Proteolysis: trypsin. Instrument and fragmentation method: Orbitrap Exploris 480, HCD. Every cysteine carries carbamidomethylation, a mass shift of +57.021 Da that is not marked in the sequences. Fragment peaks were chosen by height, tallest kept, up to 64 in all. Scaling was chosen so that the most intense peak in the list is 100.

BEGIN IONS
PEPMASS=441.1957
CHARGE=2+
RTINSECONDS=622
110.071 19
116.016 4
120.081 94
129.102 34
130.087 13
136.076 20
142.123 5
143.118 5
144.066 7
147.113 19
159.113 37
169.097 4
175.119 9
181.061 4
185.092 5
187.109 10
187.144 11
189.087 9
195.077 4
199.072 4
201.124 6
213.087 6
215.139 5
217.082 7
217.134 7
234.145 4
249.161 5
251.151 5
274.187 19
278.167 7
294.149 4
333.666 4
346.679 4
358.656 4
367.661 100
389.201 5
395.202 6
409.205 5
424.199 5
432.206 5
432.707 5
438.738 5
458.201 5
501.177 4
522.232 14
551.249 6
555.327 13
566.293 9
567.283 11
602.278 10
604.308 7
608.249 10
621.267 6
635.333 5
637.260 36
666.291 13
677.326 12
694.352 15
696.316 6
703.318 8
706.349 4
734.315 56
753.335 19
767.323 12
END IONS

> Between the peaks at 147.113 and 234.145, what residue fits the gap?
gap=87.032; residue=serine (S); residue mass=87.032

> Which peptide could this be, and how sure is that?
FPDCQSK - 95%

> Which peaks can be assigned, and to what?
147.113 is y1, 234.145 is y2, 522.232 is y4, 637.260 is y5, 734.315 is y6, 367.661 is y6^2, 129.102 is y1-18, 130.087 is y1-17, 358.656 is y6-18^2, 217.134 is a2, 185.092 is int(PD-28), 213.087 is int(PD), 501.177 is int(PDCQ), 120.081 is immonium F

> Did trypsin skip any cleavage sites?
None.

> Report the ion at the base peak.
The ion observed at m/z 367.661 is y6^2. It represents the last 6 residues (PDCQSK), charge 2+.

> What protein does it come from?
Interleukin-6 receptor subunit beta (Il6st, Q00560), residues 169 to 175.

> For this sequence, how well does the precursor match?
Referenced to the computed m/z of 441.1947, the error is +2.2 ppm.